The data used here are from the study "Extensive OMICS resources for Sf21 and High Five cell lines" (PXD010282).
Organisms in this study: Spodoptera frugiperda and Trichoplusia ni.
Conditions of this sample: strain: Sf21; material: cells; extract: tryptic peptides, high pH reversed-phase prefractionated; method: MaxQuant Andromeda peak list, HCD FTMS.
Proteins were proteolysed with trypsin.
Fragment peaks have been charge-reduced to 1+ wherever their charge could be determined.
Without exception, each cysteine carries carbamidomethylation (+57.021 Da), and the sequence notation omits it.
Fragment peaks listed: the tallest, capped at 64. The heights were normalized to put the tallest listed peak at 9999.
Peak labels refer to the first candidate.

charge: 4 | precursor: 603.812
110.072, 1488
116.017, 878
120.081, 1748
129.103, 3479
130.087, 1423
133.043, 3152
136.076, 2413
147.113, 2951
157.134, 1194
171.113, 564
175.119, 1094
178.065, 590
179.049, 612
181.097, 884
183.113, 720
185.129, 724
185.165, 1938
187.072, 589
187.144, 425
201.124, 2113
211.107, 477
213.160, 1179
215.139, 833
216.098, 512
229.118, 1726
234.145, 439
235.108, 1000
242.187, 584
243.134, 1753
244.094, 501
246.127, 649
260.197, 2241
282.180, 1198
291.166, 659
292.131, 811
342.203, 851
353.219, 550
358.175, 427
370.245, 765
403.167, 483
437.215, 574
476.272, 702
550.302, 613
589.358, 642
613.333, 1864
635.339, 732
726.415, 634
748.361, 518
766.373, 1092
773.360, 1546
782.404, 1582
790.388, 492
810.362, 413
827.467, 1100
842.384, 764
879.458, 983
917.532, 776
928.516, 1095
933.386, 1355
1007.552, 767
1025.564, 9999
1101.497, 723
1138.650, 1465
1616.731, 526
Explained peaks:
147.113,y1 +K
260.197,y2 +I
476.272,y4 +SE
589.358,y5 +I
726.415,y6 +H
827.467,y7 +T
928.516,y8 +T
1025.564,y9 +P
1138.650,y10 +L
242.187,b2 +KL
370.245,b3 +Q
613.333,b6 +GGE
773.360,b7 +C
933.386,b8 +C
129.103,y1-18
130.087,y1-17
1007.552,y9-18
353.219,b3-17
183.113,internal-IS-18
185.165,internal-VL-28
187.072,internal-GE
201.124,internal-IS
211.107,internal-EV-18
213.160,internal-VL
215.139,internal-LE-28
229.118,internal-EV
243.134,internal-LE
244.094,internal-GGE
342.203,internal-LEV
403.167,internal-CLE
437.215,internal-PTTH
550.302,internal-PTTHI
110.072,H immonium
133.043,C(cam) immonium
ID: KLQGGECCLEVLPTTHISEIK
Certainty: firm
Monoisotopic mass: 2411.2189 Da; Bonds covered: 14 of 20; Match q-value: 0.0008; Source protein: SFRICE_010949 (LOC118282395, A0A2H1V995); Observed mass: 2411.219 Da; Order taken from the database: K1-L2, G4-E6, L9-V11, S18-E19